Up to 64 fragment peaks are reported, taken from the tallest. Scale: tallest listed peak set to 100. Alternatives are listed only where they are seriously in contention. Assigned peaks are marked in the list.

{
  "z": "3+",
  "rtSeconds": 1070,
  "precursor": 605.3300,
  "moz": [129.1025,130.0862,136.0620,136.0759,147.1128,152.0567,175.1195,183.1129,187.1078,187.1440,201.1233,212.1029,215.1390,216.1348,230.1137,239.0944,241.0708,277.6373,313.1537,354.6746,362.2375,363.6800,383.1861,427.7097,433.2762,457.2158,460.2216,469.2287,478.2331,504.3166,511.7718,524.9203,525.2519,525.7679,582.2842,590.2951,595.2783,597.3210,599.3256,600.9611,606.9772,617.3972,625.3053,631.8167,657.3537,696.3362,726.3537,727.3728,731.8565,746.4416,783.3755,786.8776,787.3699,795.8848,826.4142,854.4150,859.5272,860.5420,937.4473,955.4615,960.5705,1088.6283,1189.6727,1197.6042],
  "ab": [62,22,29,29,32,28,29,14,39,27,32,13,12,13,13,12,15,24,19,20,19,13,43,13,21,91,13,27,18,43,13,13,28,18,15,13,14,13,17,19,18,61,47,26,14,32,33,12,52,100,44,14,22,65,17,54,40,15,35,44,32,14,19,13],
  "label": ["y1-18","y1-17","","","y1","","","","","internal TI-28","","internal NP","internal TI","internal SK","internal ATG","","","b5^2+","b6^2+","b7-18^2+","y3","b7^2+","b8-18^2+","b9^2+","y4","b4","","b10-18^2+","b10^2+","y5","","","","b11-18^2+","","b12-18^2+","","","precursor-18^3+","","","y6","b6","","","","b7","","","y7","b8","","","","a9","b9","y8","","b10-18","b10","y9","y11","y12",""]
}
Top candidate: [Formyl]-TGRNPATGATIEIAASKK
Assignment confidence: 85%
Elemental formula: C76H132N24O27
Intensity explained: 64%
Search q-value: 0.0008
Protein match: DNA-binding protein HU (CCNA_02416, A0A0H3CAE3)
Position in protein: 60-77
Organism: Caulobacter vibrioides
Precursor neutral mass: 1812.968 Da

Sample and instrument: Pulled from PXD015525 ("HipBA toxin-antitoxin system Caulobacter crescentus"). organism=Caulobacter vibrioides NA1000. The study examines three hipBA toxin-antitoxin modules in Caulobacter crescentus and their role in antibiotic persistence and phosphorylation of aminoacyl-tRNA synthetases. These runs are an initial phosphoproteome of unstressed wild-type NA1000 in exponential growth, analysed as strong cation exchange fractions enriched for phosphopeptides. For digestion, trypsin was used. The instrument in this experiment was Q Exactive; ions were fragmented by HCD.